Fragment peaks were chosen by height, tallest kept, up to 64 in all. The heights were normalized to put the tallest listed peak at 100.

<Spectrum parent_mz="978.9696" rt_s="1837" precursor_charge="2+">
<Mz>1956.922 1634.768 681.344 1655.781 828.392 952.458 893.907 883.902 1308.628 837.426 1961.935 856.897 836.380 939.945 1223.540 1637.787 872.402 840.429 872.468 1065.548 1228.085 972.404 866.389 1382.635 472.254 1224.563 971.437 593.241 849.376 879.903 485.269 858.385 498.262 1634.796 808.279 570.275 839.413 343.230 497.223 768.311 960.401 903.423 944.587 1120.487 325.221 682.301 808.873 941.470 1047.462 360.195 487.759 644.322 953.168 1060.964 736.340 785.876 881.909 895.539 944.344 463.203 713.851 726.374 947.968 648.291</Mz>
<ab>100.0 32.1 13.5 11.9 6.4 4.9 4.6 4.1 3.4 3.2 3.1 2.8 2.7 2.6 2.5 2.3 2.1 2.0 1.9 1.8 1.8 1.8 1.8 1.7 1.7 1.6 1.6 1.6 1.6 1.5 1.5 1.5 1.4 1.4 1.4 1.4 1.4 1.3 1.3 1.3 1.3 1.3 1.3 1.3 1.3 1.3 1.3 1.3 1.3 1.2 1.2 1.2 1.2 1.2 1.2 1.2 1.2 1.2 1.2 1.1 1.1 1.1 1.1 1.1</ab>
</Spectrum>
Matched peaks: 360.195 y3, 681.344 y6, 837.426 y8, 952.458 y9, 1065.548 y10, 1308.628 y12, 736.340 y13++, 1655.781 y15, 828.392 y15++, 893.907 y16++, 1120.487 b10, 1637.787 y15-H2O, 1956.922 p
Hits:
1) AVMPSYNEIDGVPSHANR (confidence 0.99)
Chemical formula: C83H129N25O28S
Precursor error: +4.4 ppm
Bond coverage: 9 of 17
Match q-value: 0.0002
Neutral mass: 1955.925 Da
Residues the ladder does not order: A1-V2, P4-S5, N7-E8, G11-V12, P13-H15, A16-R18

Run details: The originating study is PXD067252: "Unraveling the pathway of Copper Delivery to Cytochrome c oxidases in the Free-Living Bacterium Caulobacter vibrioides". The sample under study is from Caulobacter vibrioides NA1000. Recorded for this sample: strain: NA1000; material: whole cells. The digesting enzyme was trypsin. Data acquired on timsTOF Pro.